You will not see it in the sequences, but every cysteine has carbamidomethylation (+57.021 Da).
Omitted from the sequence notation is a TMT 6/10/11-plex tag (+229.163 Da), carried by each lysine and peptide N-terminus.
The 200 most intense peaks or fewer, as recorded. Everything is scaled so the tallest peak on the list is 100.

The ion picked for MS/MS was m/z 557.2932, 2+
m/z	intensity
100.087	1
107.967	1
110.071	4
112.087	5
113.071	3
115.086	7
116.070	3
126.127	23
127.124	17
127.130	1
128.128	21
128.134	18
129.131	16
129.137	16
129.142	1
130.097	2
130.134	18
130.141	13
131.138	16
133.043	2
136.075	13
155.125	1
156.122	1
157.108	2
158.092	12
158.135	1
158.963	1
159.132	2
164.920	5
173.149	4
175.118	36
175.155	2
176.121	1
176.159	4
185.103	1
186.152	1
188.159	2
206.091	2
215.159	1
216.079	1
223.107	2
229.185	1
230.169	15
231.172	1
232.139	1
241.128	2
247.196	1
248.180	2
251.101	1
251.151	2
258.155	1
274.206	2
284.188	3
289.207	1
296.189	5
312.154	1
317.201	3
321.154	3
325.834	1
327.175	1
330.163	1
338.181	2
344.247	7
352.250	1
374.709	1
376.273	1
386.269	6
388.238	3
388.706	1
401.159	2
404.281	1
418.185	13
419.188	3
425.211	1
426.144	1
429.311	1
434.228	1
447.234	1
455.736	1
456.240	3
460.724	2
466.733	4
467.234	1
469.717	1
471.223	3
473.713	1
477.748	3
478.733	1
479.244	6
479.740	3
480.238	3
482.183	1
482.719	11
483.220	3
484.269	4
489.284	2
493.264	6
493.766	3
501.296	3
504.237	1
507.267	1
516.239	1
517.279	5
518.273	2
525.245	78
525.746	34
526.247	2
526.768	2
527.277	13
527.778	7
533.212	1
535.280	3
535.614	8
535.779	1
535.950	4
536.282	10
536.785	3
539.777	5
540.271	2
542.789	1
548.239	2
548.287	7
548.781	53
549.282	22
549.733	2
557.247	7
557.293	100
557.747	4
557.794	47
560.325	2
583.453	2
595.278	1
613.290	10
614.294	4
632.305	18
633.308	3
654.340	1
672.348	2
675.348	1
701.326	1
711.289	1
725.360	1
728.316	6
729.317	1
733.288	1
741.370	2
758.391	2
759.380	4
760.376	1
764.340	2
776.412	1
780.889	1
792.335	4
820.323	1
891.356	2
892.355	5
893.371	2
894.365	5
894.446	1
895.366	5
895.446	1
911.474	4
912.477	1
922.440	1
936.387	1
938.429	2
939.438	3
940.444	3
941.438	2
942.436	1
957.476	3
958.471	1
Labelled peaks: 175.118 is y1 | 338.181 is y2 | 425.211 is y3 | 613.290 is y5 | 728.316 is y6 | 386.269 is b1 | 501.296 is b2 | 776.412 is b5 | 388.706 is b5++ | 157.108 is y1-H2O | 158.092 is y1-NH3 | 321.154 is y2-NH3 | 595.278 is y5-H2O | 711.289 is y6-NH3 | 484.269 is b2-NH3 | 672.348 is b4-NH3 | 758.391 is b5-H2O | 759.380 is b5-NH3 | 922.440 is b6-NH3 | 548.287 is precursor-H2O++ | 548.781 is precursor-NH3++ | 557.293 is precursor++ | 112.087 is imm R-NH3 | 136.075 is imm Y | 230.169 is whole tag | 126.127 is reporter | 127.124 is reporter | 127.130 is reporter | 128.128 is reporter | 128.134 is reporter | 129.131 is reporter | 129.137 is reporter | 129.142 is reporter | 130.134 is reporter | 130.141 is reporter | 131.138 is reporter | 176.121 is y1 iso1 | 231.172 is whole tag iso1 | 549.282 is precursor-NH3++ iso1 | 557.794 is precursor++ iso1 | 614.294 is y5 iso1 | 729.317 is y6 iso1 | 760.376 is b5-NH3 iso1
Proposed sequence: RDSTSYR
Estimated probability: 70%
Also possible: something unlisted (prob. 30%)
Precursor neutral mass: 1112.572 Da

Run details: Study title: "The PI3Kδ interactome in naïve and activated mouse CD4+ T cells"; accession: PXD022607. Source species: Mus musculus. Sample details: material: CD4+ T cell blasts; extract: streptavidin affinity purification; mixed: p110δ-AviTag vs control pull-down, unstimulated vs TCR-stimulated. The protease here was trypsin. Tandem mass spectra were obtained on Q Exactive Plus by means of HCD fragmentation.